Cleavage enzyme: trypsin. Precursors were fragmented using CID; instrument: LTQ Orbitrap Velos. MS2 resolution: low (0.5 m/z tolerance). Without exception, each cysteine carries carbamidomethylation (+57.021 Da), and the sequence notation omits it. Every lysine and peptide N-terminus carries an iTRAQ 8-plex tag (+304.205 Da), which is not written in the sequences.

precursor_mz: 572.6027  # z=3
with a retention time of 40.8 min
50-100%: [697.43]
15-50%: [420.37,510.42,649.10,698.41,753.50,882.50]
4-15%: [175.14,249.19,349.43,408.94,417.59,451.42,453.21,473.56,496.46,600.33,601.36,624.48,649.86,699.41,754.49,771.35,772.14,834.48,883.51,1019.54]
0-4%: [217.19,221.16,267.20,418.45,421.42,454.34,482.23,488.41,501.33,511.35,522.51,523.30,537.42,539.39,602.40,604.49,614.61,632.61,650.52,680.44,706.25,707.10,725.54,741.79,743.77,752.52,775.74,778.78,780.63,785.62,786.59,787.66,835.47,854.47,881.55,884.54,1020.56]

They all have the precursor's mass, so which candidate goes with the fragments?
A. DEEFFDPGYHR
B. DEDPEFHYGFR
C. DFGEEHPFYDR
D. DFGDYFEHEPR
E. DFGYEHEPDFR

The answer is C, DFGEEHPFYDR. The number of matched b and y ions is 4 for A, 5 for B, 17 for C, 5 for D and 8 for E.

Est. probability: 99%
Explained peaks: 175.14 y1; 453.21 y3; 600.33 y4; 697.43 y5; 349.43 y5(2+); 834.48 y6; 482.23 y7(2+); 649.10 y10(2+); 420.37 b1; 624.48 b3; 753.50 b4; 882.50 b5; 1019.54 b6; 510.42 b6(2+); 539.39 a2; 421.42 b1 M+1; 454.34 y3 M+1; 601.36 y4 M+1; 698.41 y5 M+1; 754.49 b4 M+1; 835.47 y6 M+1; 883.51 b5 M+1; 1020.56 b6 M+1